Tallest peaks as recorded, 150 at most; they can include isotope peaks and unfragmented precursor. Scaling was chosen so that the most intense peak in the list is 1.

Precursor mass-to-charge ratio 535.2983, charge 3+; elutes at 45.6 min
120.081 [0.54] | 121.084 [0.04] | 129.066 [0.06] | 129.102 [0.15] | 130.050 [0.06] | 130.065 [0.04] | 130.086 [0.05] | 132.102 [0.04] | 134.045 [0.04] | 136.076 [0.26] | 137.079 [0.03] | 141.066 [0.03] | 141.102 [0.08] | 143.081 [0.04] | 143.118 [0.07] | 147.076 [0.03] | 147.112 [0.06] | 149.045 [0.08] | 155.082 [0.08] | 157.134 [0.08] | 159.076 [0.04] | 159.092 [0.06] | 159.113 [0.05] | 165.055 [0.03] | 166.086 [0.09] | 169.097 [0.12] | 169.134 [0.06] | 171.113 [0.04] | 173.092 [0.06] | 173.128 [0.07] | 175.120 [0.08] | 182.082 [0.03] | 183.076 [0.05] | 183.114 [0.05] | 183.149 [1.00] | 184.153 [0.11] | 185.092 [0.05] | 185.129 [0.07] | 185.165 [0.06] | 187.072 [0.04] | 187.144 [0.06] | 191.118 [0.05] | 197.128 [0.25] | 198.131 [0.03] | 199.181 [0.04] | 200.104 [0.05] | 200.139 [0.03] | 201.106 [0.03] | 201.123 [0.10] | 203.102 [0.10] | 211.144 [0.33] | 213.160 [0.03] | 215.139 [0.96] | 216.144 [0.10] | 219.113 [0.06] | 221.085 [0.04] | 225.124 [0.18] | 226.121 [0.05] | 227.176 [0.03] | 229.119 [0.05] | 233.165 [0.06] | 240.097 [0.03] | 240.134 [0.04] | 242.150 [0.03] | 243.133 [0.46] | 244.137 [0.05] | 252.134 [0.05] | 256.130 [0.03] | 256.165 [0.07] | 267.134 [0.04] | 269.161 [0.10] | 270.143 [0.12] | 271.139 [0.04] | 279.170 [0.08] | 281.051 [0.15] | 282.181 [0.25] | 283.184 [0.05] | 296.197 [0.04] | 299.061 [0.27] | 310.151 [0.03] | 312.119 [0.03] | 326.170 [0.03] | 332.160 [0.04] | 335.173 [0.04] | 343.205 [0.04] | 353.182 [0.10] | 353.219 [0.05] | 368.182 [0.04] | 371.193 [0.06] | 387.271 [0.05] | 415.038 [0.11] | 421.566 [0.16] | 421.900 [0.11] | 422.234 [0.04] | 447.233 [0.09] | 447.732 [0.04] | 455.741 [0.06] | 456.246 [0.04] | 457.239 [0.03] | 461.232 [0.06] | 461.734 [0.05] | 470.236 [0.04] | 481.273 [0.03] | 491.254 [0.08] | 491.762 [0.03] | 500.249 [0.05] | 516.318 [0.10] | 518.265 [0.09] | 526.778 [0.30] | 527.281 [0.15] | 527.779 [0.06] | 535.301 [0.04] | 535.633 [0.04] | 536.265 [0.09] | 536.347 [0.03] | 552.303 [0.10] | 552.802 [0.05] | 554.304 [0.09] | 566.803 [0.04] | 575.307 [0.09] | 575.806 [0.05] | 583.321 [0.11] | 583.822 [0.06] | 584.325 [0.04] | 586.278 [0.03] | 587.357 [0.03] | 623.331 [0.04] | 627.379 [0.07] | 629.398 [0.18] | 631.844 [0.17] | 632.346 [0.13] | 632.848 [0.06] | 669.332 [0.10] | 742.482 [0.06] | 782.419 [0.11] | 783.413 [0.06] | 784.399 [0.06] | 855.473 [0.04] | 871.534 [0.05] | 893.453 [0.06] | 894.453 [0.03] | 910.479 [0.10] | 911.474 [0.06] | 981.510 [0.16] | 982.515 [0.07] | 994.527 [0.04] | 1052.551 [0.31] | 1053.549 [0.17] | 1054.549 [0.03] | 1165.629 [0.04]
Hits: {"ELVPIAAQLDREHL": 0.99}
Modified residues: none
Elemental formula: C71H118N20O22
Precursor error: +0.1 ppm
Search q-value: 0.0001
From protein: Short-chain specific acyl-CoA dehydrogenase, mitochondrial (Acads, Q07417)
Specificity: one end was not made by the enzyme
Order not shown by the fragments: E1-L2, R11-E12
Annotated peaks: 215.139 -> a2 | 243.133 -> b2 | 1052.551 -> y9 | 526.778 -> y9^2 | 282.181 -> internal PIA | 225.124 -> b2-H2O | 1053.549 -> y9 iso1 | 631.844 -> y11^2 | 981.510 -> y8 | 421.566 -> y11^3 | 527.281 -> y9^2 iso1 | 632.346 -> y11^2 iso1 | 583.321 -> y10^2 | 421.900 -> y11^3 iso1 | 782.419 -> y6 | 216.144 -> a2 iso1 | 669.332 -> y5 | 269.161 -> y2 | 910.479 -> y7 | 554.304 -> y4 | 518.265 -> y9-NH3^2 | 447.233 -> y7-NH3^2 | 491.254 -> y8^2 | 982.515 -> y8 iso1 | 256.165 -> internal IAA | 455.741 -> y7^2 | 583.822 -> y10^2 iso1 | 632.848 -> y11^2 iso2 | 911.474 -> y7 iso1 | 893.453 -> y7-NH3 | 527.779 -> y9^2 iso2 | 353.219 -> internal PIAA | 283.184 -> internal PIA iso1 | 244.137 -> b2 iso1 | 422.234 -> y11^3 iso2 | 535.633 -> precursor^3 iso1 | 335.173 -> y5^2 | 271.139 -> internal AAQ | 623.331 -> y11-NH3^2 | 132.102 -> y1 | 535.301 -> precursor^3 | 447.732 -> y7-NH3^2 iso1 | 456.246 -> y7^2 iso1 | 1165.629 -> y10 | 584.325 -> y10^2 iso2 | 894.453 -> y7-NH3 iso1 | 1054.549 -> y9 iso2

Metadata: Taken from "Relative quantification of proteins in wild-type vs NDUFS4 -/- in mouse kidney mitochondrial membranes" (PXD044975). This sample is of Mus musculus origin. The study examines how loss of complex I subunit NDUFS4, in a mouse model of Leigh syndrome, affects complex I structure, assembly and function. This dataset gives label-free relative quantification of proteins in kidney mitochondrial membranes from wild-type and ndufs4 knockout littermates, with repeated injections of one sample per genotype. Sample conditions: material: kidney mitochondrial membranes; genotype: Ndufs4 knockout (-/-); health: Leigh syndrome model; time: age 4-5 weeks. Digest: trypsin. The peptide ions were fragmented by HCD; the mass spectrometer was Q Exactive HF.